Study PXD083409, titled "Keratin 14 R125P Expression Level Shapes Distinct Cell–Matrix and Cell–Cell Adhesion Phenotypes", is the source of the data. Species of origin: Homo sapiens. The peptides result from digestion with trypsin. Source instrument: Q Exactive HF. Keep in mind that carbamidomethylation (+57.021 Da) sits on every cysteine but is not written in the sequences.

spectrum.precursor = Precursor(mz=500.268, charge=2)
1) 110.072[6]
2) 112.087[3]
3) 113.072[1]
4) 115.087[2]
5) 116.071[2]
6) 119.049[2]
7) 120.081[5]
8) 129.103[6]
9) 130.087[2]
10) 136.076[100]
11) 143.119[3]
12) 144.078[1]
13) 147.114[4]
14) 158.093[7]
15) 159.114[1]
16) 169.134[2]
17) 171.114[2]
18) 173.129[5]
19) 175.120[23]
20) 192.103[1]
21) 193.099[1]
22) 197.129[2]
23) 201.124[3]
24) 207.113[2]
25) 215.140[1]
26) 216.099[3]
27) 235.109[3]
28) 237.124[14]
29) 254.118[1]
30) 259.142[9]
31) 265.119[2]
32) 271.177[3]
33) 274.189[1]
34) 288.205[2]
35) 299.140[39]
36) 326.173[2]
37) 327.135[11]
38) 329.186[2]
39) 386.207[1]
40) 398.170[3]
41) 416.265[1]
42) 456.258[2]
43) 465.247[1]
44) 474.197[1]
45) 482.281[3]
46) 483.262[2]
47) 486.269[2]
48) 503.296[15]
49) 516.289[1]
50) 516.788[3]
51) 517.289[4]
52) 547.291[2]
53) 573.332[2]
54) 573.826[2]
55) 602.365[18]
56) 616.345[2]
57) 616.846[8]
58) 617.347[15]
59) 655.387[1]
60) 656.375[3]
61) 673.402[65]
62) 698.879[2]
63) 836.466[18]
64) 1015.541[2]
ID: YYAVSQLR
Probability: 99%
Also possible: none found
Mods: none
Calculated monoisotopic mass: 998.5185 Da
Bonds covered: 7 of 7
Protein: Laminin subunit beta-3 (LAMB3, Q13751)
Residues: 238-245
Taxon: Homo sapiens
Neutral mass: 998.521 Da
Order not fixed by the main ion series: none
Ions assigned: 112.087 imm(R-NH3), 136.076 imm(Y), 143.119 int(AV-CO), 158.093 y1-NH3, 171.114 int(AV), 175.120 y1, 207.113 int(YA-CO), 216.099 int(SQ), 235.109 int(YA), 271.177 y2-NH3, 288.205 y2, 299.140 a2, 327.135 b2, 329.186 int(SQL), 386.207 int(AVSQ), 398.170 b3, 416.265 y3, 486.269 y4-NH3, 503.296 y4, 602.365 y5, 655.387 y6-H2O, 656.375 y6-NH3, 673.402 y6, 836.466 y7